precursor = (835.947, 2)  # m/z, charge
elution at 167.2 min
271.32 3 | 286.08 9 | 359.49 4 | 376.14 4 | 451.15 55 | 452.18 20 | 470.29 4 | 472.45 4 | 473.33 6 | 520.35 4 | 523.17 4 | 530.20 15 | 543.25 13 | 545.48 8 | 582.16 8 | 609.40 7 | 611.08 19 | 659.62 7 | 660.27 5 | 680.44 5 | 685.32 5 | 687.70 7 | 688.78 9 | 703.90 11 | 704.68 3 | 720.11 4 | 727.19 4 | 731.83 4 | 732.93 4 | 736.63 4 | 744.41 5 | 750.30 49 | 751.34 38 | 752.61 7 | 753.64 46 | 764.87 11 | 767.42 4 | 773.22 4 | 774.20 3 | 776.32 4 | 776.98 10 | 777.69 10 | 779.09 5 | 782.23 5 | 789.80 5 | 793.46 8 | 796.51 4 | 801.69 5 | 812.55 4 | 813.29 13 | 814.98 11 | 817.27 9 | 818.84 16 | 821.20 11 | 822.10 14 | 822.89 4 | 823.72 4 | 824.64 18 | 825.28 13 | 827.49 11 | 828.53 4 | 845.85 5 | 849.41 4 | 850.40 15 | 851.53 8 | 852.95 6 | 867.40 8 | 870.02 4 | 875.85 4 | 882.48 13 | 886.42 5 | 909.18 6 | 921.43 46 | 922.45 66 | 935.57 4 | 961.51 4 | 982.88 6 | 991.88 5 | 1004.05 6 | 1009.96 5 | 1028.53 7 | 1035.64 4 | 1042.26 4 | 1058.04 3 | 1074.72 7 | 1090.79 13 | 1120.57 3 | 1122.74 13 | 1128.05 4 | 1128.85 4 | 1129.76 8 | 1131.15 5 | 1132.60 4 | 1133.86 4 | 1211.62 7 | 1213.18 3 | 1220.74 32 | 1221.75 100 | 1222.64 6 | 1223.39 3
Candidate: (+229.16)-EIAPPLAPAMPGMF
Confidence in the match: high, 98%
Matched intensity: 24% | Cleavages seen: 5 of 13 | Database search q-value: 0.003 | Source protein: E3 ubiquitin-protein ligase RGLG3 (PAPYR_2796, A0ABQ8UW09) | Residues: 326-339 | Protein's organism: Paratrimastix pyriformis | Precursor neutral mass: 1669.879 Da | Residues the ladder does not order: E1-A3, P4-L6, P8-A9, P11-F14
Ions assigned: 451.15 (y4), 452.18 (y4 isotope), 543.25 (b3), 582.16 (y5), 750.30 (y7), 821.20 (y8), 850.40 (b6), 851.53 (b6 isotope), 921.43 (b7), 1220.74 (b10)

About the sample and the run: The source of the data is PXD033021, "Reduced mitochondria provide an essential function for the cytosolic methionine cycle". The sample originates from Paratrimastix pyriformis. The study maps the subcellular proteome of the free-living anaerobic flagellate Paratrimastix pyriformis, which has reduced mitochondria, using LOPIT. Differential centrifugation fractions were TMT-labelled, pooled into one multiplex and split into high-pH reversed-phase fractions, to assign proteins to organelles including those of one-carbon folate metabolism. Experimental condition: material: cells; tmt channels: differential centrifugation subcellular fractions (LOPIT). The digestion used trypsin. Fragmentation: CID; instrument: Orbitrap Fusion. Fragment tolerance: 0.5 m/z.